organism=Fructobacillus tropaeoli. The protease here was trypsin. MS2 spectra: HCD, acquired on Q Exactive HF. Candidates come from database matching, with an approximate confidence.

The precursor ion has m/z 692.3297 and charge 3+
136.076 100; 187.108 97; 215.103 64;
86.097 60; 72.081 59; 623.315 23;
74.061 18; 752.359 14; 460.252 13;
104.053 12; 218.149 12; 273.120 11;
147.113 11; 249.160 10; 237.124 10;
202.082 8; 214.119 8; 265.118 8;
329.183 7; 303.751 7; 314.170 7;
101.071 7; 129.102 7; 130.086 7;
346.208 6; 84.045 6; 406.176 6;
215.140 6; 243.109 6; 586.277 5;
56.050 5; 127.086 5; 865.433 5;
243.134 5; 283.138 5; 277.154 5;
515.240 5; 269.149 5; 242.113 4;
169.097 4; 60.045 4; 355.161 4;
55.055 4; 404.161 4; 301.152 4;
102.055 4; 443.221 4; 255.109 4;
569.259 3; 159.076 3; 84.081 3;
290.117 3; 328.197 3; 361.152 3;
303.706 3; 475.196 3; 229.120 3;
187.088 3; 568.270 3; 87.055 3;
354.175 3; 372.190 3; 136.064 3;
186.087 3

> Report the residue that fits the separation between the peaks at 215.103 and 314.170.
The interval measures 99.067 and matches valine (V), residue mass 99.068.

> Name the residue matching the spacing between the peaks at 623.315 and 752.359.
The spacing of 129.044 matches glutamate (E), whose residue mass is 129.043.

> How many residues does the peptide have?
19 residues long.

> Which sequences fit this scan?
1. DVVNSAMASATYLEYNQAK 99%

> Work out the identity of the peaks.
{"60.05": "imm S", "72.08": "imm V", "74.06": "y1^2+", "84.05": "imm E-18", "84.08": "imm K-17", "86.10": "imm L/I", "87.06": "imm N", "101.07": "imm Q", "102.06": "imm E", "104.05": "imm M", "129.10": "y1-18", "130.09": "y1-17", "136.08": "imm Y", "147.11": "y1", "159.08": "internal-SA", "187.11": "a2", "202.08": "internal-NS", "214.12": "internal-VN", "215.10": "b2", "215.14": "internal-LE-28", "218.15": "y2", "237.12": "internal-TY-28", "243.11": "internal-NQ", "243.13": "internal-LE", "249.16": "internal-YL-28", "255.11": "internal-NSA-18", "265.12": "internal-TY", "273.12": "internal-NSA", "277.15": "internal-YL", "283.14": "internal-VNS-18", "290.12": "internal-SAM", "301.15": "internal-VNS", "314.17": "b3", "328.20": "y3-18", "329.18": "y3-17", "346.21": "y3", "361.15": "internal-SAMA", "372.19": "internal-VNSA", "404.16": "internal-NSAM", "443.22": "y4-17", "460.25": "y4", "515.24": "b5", "568.27": "b6-18", "569.26": "b6-17", "586.28": "b6", "623.32": "y5", "752.36": "y6", "865.43": "y7"}